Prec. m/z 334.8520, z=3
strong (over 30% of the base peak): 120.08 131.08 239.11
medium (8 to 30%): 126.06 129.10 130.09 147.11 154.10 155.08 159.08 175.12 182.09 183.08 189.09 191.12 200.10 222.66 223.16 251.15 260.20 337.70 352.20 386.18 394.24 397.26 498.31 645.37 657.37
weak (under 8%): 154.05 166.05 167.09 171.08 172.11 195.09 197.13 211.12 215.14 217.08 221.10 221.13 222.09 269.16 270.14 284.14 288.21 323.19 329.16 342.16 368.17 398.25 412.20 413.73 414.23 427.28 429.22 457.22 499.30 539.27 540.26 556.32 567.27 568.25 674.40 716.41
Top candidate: SAQAFTHLK
P(correct): 0.99
Molecular formula: C45H71N13O13 | Monoisotopic mass: 1001.5294 Da | Bond coverage: 7 of 8 | From protein: Nuclear RNA export factor 1 (NXF1, Q9UBU9) | Residues: 599-607 | Taxon: Homo sapiens
Annotated peaks: y1 = 147.11 | y2 = 260.20 | y3 = 397.26 | y4 = 498.31 | y5 = 645.37 | y5²⁺ = 323.19 | y6 = 716.41 | b2 = 159.08 | y1-H2O = 129.10 | y1-NH3 = 130.09 | y7-H2O²⁺ = 413.73 | y7-NH3²⁺ = 414.23 | a2 = 131.08 | int. AQ-CO = 172.11 | int. AQ = 200.10 | int. TH-CO = 211.12 | int. TH-H2O = 221.10 | int. HL-CO = 223.16 | int. TH = 239.11 | int. HL = 251.15 | int. THL = 352.20 | int. FTH-H2O = 368.17 | int. FTH = 386.18 | int. AFTH = 457.22 | imm. F = 120.08

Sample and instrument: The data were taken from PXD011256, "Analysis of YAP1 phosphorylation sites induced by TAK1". Sample organism: Homo sapiens. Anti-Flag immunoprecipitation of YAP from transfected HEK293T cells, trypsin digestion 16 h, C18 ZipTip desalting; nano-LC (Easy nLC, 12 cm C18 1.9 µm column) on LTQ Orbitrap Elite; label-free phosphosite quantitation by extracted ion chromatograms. Sample details: strain: HEK293T; material: cells; genotype: Flag-YAP with HA-TAK1 kinase-dead overexpression; extract: anti-Flag immunoprecipitate (YAP). Enzyme used for proteolysis: trypsin. MS/MS on LTQ Orbitrap Elite, fragmentation by HCD.